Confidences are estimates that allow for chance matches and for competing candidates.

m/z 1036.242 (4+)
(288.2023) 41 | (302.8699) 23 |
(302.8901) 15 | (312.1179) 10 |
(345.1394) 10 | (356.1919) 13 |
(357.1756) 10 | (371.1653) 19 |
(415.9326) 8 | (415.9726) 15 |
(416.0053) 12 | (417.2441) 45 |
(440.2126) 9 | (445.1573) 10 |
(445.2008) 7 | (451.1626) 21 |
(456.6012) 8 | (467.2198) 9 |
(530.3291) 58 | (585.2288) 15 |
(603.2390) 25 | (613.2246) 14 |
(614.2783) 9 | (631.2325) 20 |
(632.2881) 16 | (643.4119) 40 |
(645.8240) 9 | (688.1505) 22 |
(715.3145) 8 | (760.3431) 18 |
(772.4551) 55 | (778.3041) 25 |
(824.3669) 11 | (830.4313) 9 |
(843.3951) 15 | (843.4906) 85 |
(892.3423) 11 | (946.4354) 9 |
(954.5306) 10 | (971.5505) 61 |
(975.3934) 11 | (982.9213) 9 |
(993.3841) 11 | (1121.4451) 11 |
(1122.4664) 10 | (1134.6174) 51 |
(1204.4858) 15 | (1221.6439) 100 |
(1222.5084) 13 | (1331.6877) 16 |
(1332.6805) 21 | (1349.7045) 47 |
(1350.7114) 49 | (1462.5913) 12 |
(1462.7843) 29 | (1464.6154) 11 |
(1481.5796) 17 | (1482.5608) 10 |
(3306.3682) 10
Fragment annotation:
288.2023 → y2 +LR
417.2441 → y3 +E
530.3291 → y4 +I
643.4119 → y5 +I
772.4551 → y6 +E
843.4906 → y7 +A
971.5505 → y8 +Q
1134.6174 → y9 +Y
1221.6439 → y10 +S
1349.7045 → y11 +Q
1462.7843 → y12 +L
1331.6877 → y23^2+
445.1573 → b4
631.2325 → b5 +W
778.3041 → b6 +F
892.3423 → b7 +N
993.3841 → b8 +T
1121.4451 → b9 +Q
1222.5084 → b10 +T
954.5306 → y8-NH3
1332.6805 → y11-NH3
312.1179 → b3-H2O
613.2246 → b5-H2O
1204.4858 → b10-H2O
603.2390 → a5
345.1394 → internal SEQ
356.1919 → internal LNQ
357.1756 → internal ELN
371.1653 → internal NQQ
445.2008 → internal NTQT
1350.7114 → y11 13C
Best candidate: EAEDWFNTQTEELNQQVVSSSEQLQSYQAEIIELR - 99%
Mods: none
Monoisotopic mass: 4140.9400 Da
Backbone bonds with an ion: 19 of 34
Measured neutral mass: 4140.939 Da
Residues whose order the peaks leave open: E1-D4, L13-Q23, L34-R35

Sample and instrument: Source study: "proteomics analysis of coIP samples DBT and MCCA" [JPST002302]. Source organism: Mus musculus. Sample details: genotype: wild type; treatment: anti-MCCA antibody pull-down. Proteolysis: trypsin. Instrument: Q Exactive; fragmentation: HCD.